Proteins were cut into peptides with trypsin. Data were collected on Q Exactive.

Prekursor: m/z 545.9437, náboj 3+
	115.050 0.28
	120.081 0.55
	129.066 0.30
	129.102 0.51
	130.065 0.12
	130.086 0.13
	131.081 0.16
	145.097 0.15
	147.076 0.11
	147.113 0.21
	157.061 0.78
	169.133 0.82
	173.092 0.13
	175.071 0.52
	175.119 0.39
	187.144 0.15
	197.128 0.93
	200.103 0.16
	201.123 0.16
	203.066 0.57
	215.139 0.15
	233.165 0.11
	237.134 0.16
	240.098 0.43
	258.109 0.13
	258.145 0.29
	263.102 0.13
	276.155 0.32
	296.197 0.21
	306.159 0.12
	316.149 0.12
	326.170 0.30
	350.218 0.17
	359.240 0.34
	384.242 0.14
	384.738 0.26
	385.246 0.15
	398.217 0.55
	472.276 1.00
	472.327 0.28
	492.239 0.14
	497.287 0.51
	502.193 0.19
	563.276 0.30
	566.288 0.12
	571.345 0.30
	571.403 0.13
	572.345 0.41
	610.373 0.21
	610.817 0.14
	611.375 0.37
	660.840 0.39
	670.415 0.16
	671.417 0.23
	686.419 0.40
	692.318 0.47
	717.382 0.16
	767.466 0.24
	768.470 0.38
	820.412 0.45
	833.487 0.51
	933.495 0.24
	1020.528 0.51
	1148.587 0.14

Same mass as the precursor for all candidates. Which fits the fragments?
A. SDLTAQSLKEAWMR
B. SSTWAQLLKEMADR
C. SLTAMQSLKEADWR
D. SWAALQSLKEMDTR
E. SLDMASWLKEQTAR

Answer: A
b and y ions that find a matching peak: 13 for A, 2 for B, 2 for C, 2 for D and 4 for E.

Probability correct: 0.99
Fragment matches: {"b2": 203.066, "a2": 175.071, "y8": 1020.528, "y5": 692.318, "y6": 820.412, "y11++": 660.840, "y1": 175.119, "y4": 563.276, "y7": 933.495, "y12++": 717.382, "y3": 492.239, "y9": 1148.587, "y9-NH3++": 566.288, "y2": 306.159, "b3": 316.149}
Probable co-eluting peptide: LFHVIPGTPVVPVEK, 3+, precursor 544.66. Ions: y1 147.113, y2 276.155, b3 398.217, y4 472.276, b4 497.287, y5 571.345, b5 610.373, y6 670.415, y7 767.466